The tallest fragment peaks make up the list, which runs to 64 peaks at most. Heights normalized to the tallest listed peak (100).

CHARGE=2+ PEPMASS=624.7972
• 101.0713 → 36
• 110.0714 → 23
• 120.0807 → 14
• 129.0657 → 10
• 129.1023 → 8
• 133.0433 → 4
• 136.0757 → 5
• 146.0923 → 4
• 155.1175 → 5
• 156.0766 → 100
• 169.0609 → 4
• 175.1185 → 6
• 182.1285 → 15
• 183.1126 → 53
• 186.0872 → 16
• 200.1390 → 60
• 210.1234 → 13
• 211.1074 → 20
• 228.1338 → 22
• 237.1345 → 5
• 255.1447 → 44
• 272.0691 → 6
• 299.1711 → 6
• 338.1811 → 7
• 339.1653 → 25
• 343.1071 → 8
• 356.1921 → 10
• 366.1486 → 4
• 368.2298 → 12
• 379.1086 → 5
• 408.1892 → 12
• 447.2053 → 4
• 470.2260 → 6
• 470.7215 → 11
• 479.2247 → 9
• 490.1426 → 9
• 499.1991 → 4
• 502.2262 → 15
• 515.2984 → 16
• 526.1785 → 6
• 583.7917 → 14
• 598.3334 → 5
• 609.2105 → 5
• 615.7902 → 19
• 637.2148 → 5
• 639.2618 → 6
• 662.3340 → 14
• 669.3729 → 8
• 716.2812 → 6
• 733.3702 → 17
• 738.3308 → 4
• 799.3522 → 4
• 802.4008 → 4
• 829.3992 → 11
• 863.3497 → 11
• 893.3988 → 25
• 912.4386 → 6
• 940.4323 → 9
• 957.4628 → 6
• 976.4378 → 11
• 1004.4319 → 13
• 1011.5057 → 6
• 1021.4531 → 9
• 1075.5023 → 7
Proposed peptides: {"QVQC(cam)AM(ox)FIVH": "99%"}
Modified residues: carbamidomethylation on C4 and oxidation on M6
Calculated monoisotopic mass: 1247.5791 Da
Mass error: +0.6 ppm
Bonds covered: 8 of 9
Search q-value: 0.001
Termini: one end was not made by the enzyme
Order not shown by the fragments: Q1-V2
Peaks accounted for: 101.0713 a1, 110.0714 imm. H, 120.0807 imm. F, 133.0433 imm. C(cam), 156.0766 y1, 200.1390 a2, 210.1234 b2-H2O, 211.1074 b2-NH3, 228.1338 b2, 237.1345 y2-H2O, 255.1447 y2, 338.1811 b3-H2O, 339.1653 b3-NH3, 356.1921 b3, 366.1486 AM(ox)F internal, 368.2298 y3, 379.1086 C(cam)AM(ox) internal, 447.2053 y7²⁺, 499.1991 b4-NH3, 515.2984 y4, 526.1785 C(cam)AM(ox)F internal, 598.3334 y5-CH4SO, 615.7902 precursor-H2O²⁺, 662.3340 y5, 669.3729 y6-CH4SO, 716.2812 b6-H2O, 733.3702 y6, 829.3992 y7-CH4SO, 863.3497 b7-H2O, 893.3988 y7, 957.4628 y8-CH4SO, 976.4378 b8-H2O, 1004.4319 y8-NH3, 1021.4531 y8, 1075.5023 b9-H2O

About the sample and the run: Taxonomy: Marchantia polymorpha. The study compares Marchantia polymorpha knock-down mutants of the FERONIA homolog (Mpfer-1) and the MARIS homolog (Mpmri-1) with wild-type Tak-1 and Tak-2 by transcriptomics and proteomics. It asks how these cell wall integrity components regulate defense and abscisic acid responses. Experimental condition: run type: fraction series; material: thallus with rhizoids; pooled conditions: Tak-1, Tak-2, Mpfer-1, Mpmri-1; extract: strong cation exchange fractionation; fraction: SCX fraction 7. Protease used: trypsin. MS2 spectra: HCD, acquired on Q Exactive Plus.